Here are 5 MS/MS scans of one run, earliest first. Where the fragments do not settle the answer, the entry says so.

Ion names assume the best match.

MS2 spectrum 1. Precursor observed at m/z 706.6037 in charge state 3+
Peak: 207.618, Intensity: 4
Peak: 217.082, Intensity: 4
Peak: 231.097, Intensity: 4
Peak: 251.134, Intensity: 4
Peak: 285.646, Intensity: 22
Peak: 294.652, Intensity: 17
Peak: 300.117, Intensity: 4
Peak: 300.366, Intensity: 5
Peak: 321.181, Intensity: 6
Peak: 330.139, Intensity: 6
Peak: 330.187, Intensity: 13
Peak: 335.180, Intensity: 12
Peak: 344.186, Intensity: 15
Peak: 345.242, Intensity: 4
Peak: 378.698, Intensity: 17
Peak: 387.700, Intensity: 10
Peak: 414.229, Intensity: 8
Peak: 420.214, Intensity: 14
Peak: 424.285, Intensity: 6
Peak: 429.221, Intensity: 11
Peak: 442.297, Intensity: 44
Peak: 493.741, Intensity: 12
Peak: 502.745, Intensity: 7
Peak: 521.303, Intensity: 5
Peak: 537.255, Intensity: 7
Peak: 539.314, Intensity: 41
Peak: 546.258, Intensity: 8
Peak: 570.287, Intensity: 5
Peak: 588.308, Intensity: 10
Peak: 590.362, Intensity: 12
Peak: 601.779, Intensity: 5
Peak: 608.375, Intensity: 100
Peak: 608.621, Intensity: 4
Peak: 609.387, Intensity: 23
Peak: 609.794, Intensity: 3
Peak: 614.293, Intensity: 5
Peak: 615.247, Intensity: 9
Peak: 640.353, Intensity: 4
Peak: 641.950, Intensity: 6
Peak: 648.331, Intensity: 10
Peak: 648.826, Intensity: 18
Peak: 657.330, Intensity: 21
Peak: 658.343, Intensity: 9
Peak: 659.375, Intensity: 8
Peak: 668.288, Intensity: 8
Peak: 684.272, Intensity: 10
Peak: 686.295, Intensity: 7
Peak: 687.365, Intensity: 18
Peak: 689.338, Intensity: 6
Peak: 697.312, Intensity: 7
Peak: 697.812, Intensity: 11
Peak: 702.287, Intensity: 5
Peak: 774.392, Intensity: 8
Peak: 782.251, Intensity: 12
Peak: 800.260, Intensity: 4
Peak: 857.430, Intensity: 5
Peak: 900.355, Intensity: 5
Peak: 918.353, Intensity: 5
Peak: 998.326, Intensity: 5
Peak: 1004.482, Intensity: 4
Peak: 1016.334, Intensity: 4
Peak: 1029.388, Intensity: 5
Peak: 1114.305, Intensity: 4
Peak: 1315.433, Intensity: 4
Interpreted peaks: 330.139 (y(3)); 1114.305 (y(9)); 414.229 (b(4)); 207.618 (b(4)²⁺); 251.134 (b(5)²⁺); 294.652 (b(6)²⁺); 687.365 (b(7)); 344.186 (b(7)²⁺); 774.392 (b(8)); 387.700 (b(8)²⁺); 1004.482 (b(10)); 502.745 (b(10)²⁺); 800.260 (y(7)-H2O); 1016.334 (y(9)-H3PO4); 570.287 (b(6)-H2O); 285.646 (b(6)-H2O²⁺); 335.180 (b(7)-H2O²⁺); 378.698 (b(8)-H2O²⁺); 857.430 (b(9)-H2O); 429.221 (b(9)-H2O²⁺); 493.741 (b(10)-H2O²⁺); 537.255 (b(11)-H3PO4²⁺); 601.779 (b(12)-H3PO4²⁺)
Suggested sequence: R[+6.0201]GGHSSVSTES[+79.9663]ESS[+79.9663]SFHSS 0.20; or R[+6.0201]GGHSSVSTES[+79.9663]ESSS[+79.9663]FHSS 0.20; or R[+6.0201]GGHSSVSTES[+79.9663]ES[+79.9663]SSFHSS 0.15; or R[+6.0201]GGHSSVSTESESSS[+79.9663]FHS[+79.9663]S 0.05

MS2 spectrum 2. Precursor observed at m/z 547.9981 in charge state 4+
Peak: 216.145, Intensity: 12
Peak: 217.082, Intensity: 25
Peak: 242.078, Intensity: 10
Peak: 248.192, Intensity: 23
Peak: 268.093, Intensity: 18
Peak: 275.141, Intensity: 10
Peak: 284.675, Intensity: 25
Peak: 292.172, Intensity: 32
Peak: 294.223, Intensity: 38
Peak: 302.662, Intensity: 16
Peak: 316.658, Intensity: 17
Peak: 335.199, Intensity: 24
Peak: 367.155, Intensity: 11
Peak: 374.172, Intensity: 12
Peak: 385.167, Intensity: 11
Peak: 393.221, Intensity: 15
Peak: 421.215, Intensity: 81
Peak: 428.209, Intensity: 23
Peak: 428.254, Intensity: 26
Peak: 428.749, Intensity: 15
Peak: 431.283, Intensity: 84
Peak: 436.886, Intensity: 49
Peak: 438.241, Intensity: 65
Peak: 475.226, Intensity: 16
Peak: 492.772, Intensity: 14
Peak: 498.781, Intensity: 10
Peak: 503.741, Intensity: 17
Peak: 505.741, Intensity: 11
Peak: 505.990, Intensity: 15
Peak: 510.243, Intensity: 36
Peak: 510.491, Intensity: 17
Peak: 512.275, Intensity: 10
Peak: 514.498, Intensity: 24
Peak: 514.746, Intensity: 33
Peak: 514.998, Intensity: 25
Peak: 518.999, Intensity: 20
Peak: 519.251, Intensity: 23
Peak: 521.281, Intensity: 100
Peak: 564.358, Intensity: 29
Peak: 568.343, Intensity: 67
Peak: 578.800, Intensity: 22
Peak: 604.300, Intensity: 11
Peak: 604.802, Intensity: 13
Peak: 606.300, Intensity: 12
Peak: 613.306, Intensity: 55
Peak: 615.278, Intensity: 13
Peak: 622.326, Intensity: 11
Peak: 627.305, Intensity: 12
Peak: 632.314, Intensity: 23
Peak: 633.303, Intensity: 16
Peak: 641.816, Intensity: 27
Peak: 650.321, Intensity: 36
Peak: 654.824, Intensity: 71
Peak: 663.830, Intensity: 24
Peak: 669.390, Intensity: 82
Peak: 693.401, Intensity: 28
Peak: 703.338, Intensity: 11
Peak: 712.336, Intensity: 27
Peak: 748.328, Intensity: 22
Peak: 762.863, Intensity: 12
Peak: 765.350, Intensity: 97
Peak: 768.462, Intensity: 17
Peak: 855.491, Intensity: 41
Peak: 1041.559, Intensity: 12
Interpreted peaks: 294.223 (y(2)); 431.283 (y(3)); 216.145 (y(3)²⁺); 568.343 (y(4)); 284.675 (y(4)²⁺); 669.390 (y(5)); 335.199 (y(5)²⁺); 768.462 (y(6)); 855.491 (y(7)); 428.254 (y(7)²⁺); 492.772 (y(8)²⁺); 1041.559 (y(9)); 521.281 (y(9)²⁺); 578.800 (y(10)²⁺); 292.172 (b(2)); 421.215 (b(3)); 275.141 (b(4)²⁺); 650.321 (b(5)); 765.350 (b(6)); 512.275 (y(9)-H2O²⁺); 613.306 (y(11)-H3PO4²⁺); 663.830 (y(12)-H3PO4²⁺); 632.314 (b(5)-H2O); 316.658 (b(5)-H2O²⁺); 748.328 (b(6)-NH3); 374.172 (b(6)-H2O²⁺); 393.221 (a(3)); 622.326 (a(5)); 217.082 (int TD)
Suggested sequence: R[+6.0201]EEQTDTS[+79.9663]DGESVTHHIR[+6.0201] 0.95
Modifications: a heavy SILAC label on R1, phosphorylation on S8 and a heavy SILAC label on R18
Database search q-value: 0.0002
Order not shown by the fragments: R1-E2, T7-S8, I17-R18

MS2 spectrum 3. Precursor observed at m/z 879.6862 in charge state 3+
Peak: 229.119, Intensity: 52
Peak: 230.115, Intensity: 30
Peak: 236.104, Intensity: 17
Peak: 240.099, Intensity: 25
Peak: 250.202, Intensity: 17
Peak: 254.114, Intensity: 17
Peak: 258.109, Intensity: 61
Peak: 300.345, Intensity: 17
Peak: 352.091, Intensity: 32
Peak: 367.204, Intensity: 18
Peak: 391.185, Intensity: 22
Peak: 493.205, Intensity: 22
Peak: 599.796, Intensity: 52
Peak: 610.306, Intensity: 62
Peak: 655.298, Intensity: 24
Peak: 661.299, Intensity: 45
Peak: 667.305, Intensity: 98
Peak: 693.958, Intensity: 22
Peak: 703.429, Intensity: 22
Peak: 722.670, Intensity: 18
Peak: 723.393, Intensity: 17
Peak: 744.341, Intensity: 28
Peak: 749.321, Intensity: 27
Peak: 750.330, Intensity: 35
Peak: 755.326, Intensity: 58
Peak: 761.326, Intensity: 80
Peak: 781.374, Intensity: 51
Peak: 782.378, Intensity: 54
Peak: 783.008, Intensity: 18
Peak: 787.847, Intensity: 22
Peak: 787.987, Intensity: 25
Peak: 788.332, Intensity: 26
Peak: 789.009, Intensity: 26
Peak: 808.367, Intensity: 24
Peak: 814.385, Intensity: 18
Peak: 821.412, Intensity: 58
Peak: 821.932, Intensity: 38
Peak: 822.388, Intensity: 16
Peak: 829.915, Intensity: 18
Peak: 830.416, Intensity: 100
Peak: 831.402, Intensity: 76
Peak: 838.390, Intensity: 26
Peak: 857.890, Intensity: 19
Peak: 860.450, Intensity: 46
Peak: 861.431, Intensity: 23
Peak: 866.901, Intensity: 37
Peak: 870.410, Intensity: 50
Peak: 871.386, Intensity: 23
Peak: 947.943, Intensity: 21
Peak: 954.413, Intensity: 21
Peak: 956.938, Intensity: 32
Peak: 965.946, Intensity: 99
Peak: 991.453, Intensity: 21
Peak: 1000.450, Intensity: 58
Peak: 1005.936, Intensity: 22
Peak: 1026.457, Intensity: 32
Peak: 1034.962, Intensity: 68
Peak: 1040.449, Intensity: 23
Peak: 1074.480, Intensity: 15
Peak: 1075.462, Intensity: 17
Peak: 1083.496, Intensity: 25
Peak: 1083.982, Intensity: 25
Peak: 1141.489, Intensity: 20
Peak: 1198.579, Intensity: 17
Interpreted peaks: 367.204 (y(3)); 610.306 (y(5)); 723.393 (y(6)); 860.450 (y(7)); 1198.579 (y(11)); 599.796 (y(11)²⁺); 744.341 (y(14)²⁺); 787.847 (y(15)²⁺); 838.390 (y(16)²⁺); 866.901 (y(17)²⁺); 965.946 (y(19)²⁺); 1141.489 (y(22)²⁺); 761.326 (y(22)³⁺); 857.890 (y(17)-H2O²⁺); 956.938 (y(19)-H2O²⁺); 1000.450 (y(20)-H3PO4²⁺); 1040.449 (y(20)-H2O²⁺); 258.109 (b(3)-H3PO4); 352.091 (int PSS[+79.9663])
Suggested sequence: S[+79.9663]STPSS[+79.9663]PTGTSSSDSGGHHIGWGER[+6.0201] 0.30; or SST[+79.9663]PSS[+79.9663]PTGTSSSDSGGHHIGWGER[+6.0201] 0.30; or SS[+79.9663]TPSS[+79.9663]PTGTSSSDSGGHHIGWGER[+6.0201] 0.20

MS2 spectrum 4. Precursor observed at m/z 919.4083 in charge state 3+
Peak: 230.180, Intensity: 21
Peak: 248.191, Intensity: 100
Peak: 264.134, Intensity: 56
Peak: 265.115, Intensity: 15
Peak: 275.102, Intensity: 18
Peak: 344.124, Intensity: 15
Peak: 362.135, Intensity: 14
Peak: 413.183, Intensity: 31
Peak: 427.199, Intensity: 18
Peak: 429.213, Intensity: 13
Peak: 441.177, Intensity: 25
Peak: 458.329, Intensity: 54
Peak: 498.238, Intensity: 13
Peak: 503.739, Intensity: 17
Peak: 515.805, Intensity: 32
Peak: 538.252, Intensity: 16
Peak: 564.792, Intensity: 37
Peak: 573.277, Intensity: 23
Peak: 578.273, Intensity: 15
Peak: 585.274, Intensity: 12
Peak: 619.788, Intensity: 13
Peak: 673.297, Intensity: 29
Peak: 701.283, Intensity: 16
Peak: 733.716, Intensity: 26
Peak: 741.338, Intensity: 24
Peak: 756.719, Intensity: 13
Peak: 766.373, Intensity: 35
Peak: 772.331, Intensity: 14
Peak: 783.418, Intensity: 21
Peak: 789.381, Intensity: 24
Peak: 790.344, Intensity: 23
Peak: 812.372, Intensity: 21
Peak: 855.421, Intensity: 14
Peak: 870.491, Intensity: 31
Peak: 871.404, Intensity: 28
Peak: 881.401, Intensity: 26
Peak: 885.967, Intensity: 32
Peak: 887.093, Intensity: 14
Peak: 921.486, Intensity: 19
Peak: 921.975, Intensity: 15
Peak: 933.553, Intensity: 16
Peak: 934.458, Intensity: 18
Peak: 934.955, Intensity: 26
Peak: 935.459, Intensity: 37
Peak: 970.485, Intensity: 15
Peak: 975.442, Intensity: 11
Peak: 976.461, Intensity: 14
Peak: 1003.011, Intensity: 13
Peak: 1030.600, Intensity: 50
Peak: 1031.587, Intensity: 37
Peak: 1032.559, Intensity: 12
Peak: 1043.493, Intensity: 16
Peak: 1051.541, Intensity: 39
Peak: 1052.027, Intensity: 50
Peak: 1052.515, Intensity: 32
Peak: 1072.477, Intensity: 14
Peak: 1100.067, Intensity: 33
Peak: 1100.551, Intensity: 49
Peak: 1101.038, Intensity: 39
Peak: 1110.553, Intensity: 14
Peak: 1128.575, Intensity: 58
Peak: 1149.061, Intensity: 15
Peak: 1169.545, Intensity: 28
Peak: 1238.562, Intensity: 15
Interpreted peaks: 248.191 (y(2)); 458.329 (y(4)); 934.458 (y(8)); 1128.575 (y(10)); 564.792 (y(10)²⁺); 934.955 (y(16)²⁺); 970.485 (y(17)²⁺); 1149.061 (y(20)²⁺); 766.373 (y(20)³⁺); 230.180 (y(2)-H2O); 933.553 (y(9)-H3PO4); 1030.600 (y(10)-H3PO4); 1110.553 (y(10)-H2O); 515.805 (y(10)-H3PO4²⁺); 885.967 (y(16)-H3PO4²⁺); 921.486 (y(17)-H3PO4²⁺); 1003.011 (y(18)-H3PO4²⁺); 1043.493 (y(18)-NH3²⁺); 1051.541 (y(19)-H3PO4²⁺); 1100.067 (y(20)-H3PO4²⁺); 275.102 (b(2)-H2O); 362.135 (b(3)-H3PO4); 790.344 (b(7)-H3PO4); 265.115 (a(2)); 429.213 (int PPYA); 578.273 (int PSHQQ); 935.459 (y(16)²⁺ iso1)
Suggested sequence: EYS[+79.9663]PPYAPSHQQYPPSHAT[+79.9663]PLPK[+4.0251] 0.55; or EYS[+79.9663]PPYAPSHQQYPPS[+79.9663]HATPLPK[+4.0251] 0.35

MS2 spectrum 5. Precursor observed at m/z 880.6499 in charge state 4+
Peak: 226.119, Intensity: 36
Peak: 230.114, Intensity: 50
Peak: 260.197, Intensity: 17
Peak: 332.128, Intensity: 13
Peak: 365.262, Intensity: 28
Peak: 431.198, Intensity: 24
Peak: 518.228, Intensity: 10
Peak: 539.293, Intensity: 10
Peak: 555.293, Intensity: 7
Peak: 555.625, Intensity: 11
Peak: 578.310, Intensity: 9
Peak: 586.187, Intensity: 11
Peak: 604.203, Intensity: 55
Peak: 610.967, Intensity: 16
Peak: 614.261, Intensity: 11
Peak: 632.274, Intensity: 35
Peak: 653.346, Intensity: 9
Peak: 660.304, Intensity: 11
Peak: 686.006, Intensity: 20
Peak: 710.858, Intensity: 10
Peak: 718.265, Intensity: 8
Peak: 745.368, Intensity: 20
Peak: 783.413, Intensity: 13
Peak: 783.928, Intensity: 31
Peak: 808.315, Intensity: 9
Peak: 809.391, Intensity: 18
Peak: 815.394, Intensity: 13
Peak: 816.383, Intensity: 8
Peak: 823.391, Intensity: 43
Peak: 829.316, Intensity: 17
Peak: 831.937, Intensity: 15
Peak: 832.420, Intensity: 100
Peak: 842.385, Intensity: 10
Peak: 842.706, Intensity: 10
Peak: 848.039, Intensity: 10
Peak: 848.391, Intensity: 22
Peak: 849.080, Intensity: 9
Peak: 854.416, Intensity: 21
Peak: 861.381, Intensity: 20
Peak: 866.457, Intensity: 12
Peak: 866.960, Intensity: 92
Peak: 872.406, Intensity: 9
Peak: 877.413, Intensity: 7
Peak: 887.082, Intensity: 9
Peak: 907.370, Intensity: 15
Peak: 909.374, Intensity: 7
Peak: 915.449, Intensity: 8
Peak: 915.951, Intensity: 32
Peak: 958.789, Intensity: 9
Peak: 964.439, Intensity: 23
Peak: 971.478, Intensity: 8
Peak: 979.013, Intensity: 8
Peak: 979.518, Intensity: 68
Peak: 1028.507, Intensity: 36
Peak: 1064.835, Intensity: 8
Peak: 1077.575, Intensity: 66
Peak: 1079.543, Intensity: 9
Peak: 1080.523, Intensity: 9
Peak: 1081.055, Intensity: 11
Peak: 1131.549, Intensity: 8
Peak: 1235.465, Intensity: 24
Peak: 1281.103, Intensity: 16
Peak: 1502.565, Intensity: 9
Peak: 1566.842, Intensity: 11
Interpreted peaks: 365.262 (y(3)); 1077.575 (y(9)); 539.293 (y(9)²⁺); 1566.842 (y(13)); 783.928 (y(13)²⁺); 915.951 (y(15)²⁺); 610.967 (y(15)³⁺); 1028.507 (y(17)²⁺); 686.006 (y(17)³⁺); 230.114 (b(2)); 660.304 (b(6)); 861.381 (b(8)); 866.960 (y(15)-H3PO4²⁺); 979.518 (y(17)-H3PO4²⁺); 1281.103 (y(23)-H3PO4²⁺); 226.119 (int QP); 332.128 (int PSM[+15.9949]); 431.198 (int PSM[+15.9949]V); 518.228 (int PSM[+15.9949]VS); 604.203 (int PGSC[+57.0215]SD); 632.274 (int PSM[+15.9949]VSN)
Suggested sequence: TQPSM[+15.9949]VSNPGSC[+57.0215]SDPQPS[+79.9663]PEMK[+4.0251]PHSYLDAIR[+6.0201] 0.90
Modifications: oxidation on M5, carbamidomethylation on C12, phosphorylation on S18, a SILAC label on K22 and a heavy SILAC label on R31
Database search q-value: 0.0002
Order not shown by the fragments: T1-Q2, P3-V6, S7-N8, P9-D14, P15-Q16, P17-S18, P19-K22, P23-D28, A29-R31

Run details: The specimen is from Homo sapiens. For digestion, trypsin was used. Spectra from Q Exactive HF-X, fragmentation method HCD.